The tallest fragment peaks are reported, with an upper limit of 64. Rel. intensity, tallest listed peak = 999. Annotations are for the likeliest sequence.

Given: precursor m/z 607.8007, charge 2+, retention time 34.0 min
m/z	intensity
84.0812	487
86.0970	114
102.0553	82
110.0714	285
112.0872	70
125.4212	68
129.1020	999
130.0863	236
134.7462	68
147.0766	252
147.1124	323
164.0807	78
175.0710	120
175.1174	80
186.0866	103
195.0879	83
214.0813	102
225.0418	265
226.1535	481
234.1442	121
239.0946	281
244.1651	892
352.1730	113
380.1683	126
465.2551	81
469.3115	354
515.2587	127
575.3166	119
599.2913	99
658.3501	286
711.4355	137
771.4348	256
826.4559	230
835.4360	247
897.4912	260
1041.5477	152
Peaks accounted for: 147.1124 y1; 234.1442 y2; 575.3166 y5; 835.4360 y7; 515.2587 y9²⁺; 186.0866 b2; 380.1683 b4; 129.1020 y1-H2O; 130.0863 y1-NH3; 658.3501 y6-CH4SO; 771.4348 y7-CH4SO; 352.1730 a4; 599.2913 precursor-NH3²⁺; 84.0812 immonium K-NH3; 86.0970 immonium L/I; 110.0714 immonium H
First choice: ANGHLM[+15.9949]LNNSK (confidence 99%)
Error: -0.4 ppm; Bond coverage: 5 of 10; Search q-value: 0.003; Precursor neutral mass: 1213.587 Da; Residues the ladder does not order: A1-N2, G3-H4, L5-M6, L7-N9

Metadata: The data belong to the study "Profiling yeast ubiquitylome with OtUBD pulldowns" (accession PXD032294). The sample was prepared from Saccharomyces cerevisiae. Proteins were subjected to digestion with trypsin. The instrument in this experiment was Q Exactive.